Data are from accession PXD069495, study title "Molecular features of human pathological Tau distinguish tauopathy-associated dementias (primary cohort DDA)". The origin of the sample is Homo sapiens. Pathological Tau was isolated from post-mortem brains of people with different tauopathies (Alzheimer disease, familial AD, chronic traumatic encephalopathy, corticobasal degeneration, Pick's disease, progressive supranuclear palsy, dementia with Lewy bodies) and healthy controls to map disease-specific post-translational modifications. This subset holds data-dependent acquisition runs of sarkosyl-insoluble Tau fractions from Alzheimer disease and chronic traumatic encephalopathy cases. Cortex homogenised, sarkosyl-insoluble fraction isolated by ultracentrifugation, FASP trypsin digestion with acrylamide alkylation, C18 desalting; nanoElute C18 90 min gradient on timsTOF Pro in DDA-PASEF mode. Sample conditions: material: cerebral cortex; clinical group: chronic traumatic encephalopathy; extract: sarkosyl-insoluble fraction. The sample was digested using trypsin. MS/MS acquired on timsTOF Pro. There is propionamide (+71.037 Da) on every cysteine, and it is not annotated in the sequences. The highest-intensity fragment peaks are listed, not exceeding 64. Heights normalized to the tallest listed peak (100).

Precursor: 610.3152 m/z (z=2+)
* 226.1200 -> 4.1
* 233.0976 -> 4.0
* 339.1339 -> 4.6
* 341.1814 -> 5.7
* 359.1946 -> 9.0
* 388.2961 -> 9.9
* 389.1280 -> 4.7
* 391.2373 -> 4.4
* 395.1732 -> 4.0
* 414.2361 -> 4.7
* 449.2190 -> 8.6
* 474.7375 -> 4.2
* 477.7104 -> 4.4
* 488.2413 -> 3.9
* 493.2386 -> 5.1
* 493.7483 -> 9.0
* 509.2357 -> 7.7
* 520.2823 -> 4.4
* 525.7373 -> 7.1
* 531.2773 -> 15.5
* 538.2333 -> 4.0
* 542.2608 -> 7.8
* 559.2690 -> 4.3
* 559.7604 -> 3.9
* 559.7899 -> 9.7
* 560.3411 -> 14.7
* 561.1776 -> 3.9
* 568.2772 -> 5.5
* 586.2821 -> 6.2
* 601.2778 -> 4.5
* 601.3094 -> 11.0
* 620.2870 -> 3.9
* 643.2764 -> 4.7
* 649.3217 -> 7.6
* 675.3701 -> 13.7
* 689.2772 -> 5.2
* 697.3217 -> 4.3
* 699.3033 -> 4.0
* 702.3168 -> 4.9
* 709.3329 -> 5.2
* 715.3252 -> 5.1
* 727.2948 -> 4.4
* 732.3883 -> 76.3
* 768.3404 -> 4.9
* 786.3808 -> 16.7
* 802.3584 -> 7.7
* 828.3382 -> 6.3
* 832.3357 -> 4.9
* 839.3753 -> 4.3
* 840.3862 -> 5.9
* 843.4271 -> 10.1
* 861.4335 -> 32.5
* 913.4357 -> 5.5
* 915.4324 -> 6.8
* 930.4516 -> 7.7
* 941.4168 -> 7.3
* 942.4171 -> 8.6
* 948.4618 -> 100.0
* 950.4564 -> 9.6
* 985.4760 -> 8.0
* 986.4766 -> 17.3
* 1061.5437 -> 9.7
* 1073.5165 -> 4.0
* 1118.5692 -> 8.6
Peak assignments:
y3	388.2961
y5	560.3411
y6	675.3701
y7	732.3883
y8	861.4335
y9	948.4618
y9^2	474.7375
y10	1061.5437
y10^2	531.2773
y11	1118.5692
y11^2	559.7899
b4	359.1946
b5	488.2413
b9	832.3357
b11	1073.5165
y8-H2O	843.4271
y9-H2O	930.4516
b4-H2O	341.1814
b8-H2O	699.3033
b10-H2O	942.4171
precursor-H2O^2	601.3094
int GDKL	414.2361
Top hit: TGLSEGDGDKLK
Match confidence: 99%
Not ruled out: none found
Chemical formula: C50H86N14O21
Calculated mass: 1218.6092 Da
Precursor mass error: +5.4 ppm
Explained intensity: 59%
Backbone bonds with an ion: 9 of 11
Protein: Rho GTPase-activating protein 21 (ARHGAP21, Q5T5U3)
Residues: 7-18
Protein's organism: Homo sapiens
Observed mass: 1218.616 Da
Further peaks fit a co-eluting peptide: TMAQHEELMK (2+), giving b2 233.0976, y3 391.2373, y4 520.2823, y5 649.3217, y6 786.3808, y8 985.4760